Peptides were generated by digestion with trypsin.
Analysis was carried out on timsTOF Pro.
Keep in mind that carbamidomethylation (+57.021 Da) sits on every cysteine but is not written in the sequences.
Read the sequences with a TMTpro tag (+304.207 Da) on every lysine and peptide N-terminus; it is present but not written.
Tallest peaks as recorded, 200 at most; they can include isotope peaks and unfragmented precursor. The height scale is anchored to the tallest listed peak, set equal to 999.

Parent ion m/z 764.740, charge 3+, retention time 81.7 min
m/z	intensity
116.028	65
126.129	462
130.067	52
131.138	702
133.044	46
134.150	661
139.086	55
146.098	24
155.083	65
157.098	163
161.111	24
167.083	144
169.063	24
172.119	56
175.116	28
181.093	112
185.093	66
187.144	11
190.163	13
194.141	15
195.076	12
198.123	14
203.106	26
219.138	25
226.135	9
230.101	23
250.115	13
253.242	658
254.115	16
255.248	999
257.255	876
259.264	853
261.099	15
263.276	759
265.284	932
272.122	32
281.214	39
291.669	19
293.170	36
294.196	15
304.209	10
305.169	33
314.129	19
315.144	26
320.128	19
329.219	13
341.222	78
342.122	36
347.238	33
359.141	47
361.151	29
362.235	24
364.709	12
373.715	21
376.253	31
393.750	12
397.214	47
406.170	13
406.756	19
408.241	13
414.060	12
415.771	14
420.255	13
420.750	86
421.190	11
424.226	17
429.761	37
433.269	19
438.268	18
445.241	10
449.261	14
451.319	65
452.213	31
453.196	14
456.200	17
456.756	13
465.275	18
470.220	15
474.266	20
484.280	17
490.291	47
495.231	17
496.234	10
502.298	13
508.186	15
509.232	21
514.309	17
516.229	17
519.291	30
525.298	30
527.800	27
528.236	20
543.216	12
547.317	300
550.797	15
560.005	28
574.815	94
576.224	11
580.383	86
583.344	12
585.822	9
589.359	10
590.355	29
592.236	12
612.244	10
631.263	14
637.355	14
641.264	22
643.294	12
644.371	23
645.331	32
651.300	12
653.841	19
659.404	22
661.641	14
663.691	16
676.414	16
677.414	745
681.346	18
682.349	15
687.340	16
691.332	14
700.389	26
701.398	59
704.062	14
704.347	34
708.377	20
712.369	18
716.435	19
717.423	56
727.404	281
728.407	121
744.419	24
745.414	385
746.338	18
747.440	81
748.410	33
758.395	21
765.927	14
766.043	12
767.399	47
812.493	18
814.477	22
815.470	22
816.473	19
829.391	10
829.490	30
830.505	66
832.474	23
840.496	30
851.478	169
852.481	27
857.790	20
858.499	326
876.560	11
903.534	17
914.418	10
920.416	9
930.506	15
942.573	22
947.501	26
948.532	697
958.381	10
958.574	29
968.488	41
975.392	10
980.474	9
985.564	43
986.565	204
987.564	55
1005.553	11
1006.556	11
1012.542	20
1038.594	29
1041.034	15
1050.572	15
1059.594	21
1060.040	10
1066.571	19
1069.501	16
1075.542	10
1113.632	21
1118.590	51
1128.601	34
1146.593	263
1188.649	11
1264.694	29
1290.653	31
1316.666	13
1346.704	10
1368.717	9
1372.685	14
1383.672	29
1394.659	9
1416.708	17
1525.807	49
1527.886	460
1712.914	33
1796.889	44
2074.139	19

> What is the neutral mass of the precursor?
(m/z − 1.00728) × 3 = 2291.198 Da.

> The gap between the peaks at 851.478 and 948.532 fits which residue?
gap=97.054; residue=proline (P); residue mass=97.053

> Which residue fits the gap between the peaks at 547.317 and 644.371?
The peaks are 97.054 apart, matching proline (P) with residue mass 97.053.

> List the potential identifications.
AGGGPTLQCPTPSSPEK
Conf.: 99%

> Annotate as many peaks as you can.
126.129 tag reporter | 131.138 tag reporter | 133.044 imm. C(cam) | 134.150 tag reporter | 254.115 internal PSS-H2O | 272.122 internal PSS | 359.141 internal CPT | 373.715 y4-H2O(2+) | 376.253 b1 | 433.269 b2 | 451.319 y1 | 490.291 b3 | 525.298 y7(2+) | 547.317 b4 | 644.371 b5 | 645.331 y9-NH3(2+) | 653.841 y9(2+) | 659.404 y3-H2O | 677.414 y3 | 717.423 a6 | 727.404 b6-H2O | 728.407 b6-H2O iso1 | 745.414 b6 | 830.505 a7 | 840.496 b7-H2O | 851.478 y5 | 852.481 y5 iso1 | 858.499 b7 | 930.506 y6-H2O | 948.532 y6 | 986.565 b8 | 987.564 b8 iso1 | 1118.590 a9 | 1146.593 b9 | 1416.708 y10-H2O

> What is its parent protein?
Leukocyte receptor cluster member 4 (Mboat7, A0A9J7GHD4), residues 272 to 288 (shared; other genes: 1).

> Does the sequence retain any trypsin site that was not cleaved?
None were missed.

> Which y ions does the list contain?
y1, y3, y5, y6, y7 and y9.